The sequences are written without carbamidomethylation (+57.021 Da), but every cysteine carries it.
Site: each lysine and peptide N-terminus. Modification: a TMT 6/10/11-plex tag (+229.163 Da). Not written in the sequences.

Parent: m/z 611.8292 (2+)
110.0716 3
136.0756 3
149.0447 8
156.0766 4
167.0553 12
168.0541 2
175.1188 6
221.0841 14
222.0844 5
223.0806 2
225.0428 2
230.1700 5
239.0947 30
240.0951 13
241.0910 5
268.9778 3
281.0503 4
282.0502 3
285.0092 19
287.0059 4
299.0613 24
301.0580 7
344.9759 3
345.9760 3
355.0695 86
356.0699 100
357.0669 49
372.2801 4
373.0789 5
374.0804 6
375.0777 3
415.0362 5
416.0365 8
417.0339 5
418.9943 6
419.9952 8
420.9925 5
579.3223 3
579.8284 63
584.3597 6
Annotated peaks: nothing assigned
Possible sequences: unidentified
Observed mass: 1221.644 Da

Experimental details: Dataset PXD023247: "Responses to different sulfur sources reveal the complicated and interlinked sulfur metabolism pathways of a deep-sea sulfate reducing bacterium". Sample organism: Oceanidesulfovibrio marinus. Experimental condition: run type: fraction series; strain: CS1; material: cells. Proteins were proteolysed with trypsin. Fragmentation: HCD; instrument: Q Exactive Plus.